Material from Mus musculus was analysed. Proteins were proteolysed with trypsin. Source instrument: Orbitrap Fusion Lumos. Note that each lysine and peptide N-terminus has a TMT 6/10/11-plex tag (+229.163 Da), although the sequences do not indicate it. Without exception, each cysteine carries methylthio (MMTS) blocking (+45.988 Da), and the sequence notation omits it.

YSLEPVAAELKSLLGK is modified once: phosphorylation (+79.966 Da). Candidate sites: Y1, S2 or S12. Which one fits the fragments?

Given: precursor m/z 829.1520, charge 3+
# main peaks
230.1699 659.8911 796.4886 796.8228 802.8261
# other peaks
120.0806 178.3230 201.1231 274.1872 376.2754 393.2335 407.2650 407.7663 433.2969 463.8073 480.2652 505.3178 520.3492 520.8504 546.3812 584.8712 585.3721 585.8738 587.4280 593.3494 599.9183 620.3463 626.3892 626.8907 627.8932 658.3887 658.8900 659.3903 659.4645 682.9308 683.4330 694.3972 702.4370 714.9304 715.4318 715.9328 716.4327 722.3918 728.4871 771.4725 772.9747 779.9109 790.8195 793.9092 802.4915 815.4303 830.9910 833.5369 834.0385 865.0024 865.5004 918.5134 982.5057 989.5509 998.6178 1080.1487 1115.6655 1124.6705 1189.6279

A modification at S12 accounts for b2 at 480.2652, b3 at 593.3494 and b4 at 722.3918, whereas one at S2 does not. A fit to b1 at 393.2335, b2 at 480.2652 and b4 at 722.3918 is obtained with S12 and not with Y1. The location is S12: YSLEPVAAELKS[Phospho]LLGK.

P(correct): 90%
Peak assignments: y1 +K 376.28, y2 +G 433.30, y3 +L 546.38, y4 +L 659.46, b1 +Y 393.23, b2 +S 480.27, b3 +L 593.35, b4 +E 722.39, b6 +PV 918.51, b7 +A 989.55, b9 +AE 1189.63, y5-H3PO4 728.49, y7-H3PO4²⁺ 599.92, y12-H3PO4²⁺ 833.54, b12-H3PO4²⁺ 865.00, a4 694.40, prec-H3PO4³⁺ 796.49, intact tag 230.17, y12-H3PO4²⁺ iso1 834.04, b12-H3PO4²⁺ iso1 865.50